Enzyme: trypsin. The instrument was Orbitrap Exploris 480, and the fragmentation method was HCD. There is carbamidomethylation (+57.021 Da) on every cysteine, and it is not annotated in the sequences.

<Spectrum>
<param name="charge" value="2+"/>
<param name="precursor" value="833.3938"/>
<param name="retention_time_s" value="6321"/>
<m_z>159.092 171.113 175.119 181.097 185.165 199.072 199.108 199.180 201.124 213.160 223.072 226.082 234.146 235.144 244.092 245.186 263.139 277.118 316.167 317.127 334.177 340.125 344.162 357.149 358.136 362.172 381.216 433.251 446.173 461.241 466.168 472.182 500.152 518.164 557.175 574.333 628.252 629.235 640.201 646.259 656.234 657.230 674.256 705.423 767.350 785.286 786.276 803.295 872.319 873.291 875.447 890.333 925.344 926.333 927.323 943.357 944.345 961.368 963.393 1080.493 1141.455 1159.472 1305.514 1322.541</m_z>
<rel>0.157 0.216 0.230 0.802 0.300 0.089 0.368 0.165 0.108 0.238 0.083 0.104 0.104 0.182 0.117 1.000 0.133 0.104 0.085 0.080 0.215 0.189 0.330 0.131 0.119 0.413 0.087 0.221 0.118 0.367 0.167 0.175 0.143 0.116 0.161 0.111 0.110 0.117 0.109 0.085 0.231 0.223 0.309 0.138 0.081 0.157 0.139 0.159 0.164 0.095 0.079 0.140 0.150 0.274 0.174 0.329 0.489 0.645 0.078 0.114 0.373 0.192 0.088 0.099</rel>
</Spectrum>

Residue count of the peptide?
15 residues long.

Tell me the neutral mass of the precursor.
In daltons, 1664.773, from (m/z − 1.00728) × 2.

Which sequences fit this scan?
#1 ENNCGVESAPTYVLI (confidence 0.99)

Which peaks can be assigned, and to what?
y2 at 245.186, PT-H2O internal at 181.097, b9 at 961.368, b9-NH3 at 944.345, PTY internal at 362.172, b11-H2O at 1141.455, PT internal at 199.108, PTYV internal at 461.241, PTY-H2O internal at 344.162, b9-H2O at 943.357, b6 at 674.256, VL-CO internal at 185.165, VL internal at 213.160, b6-NH3 at 657.230, PT-CO internal at 171.113, b11 at 1159.472, b3-H2O at 340.125, YV-CO internal at 235.144, b8-H2O at 872.319, b5-H2O at 557.175, b7 at 803.295, b7-H2O at 785.286, b4-H2O at 500.152, b8 at 890.333, b7-NH3 at 786.276, y6 at 705.423, YV internal at 263.139, b3 at 358.136, CGVE internal at 446.173, b2 at 244.092, b4 at 518.164, b2-H2O at 226.082, b12 at 1322.541, b12-NH3 at 1305.514, a6 at 646.259, CGV internal at 317.127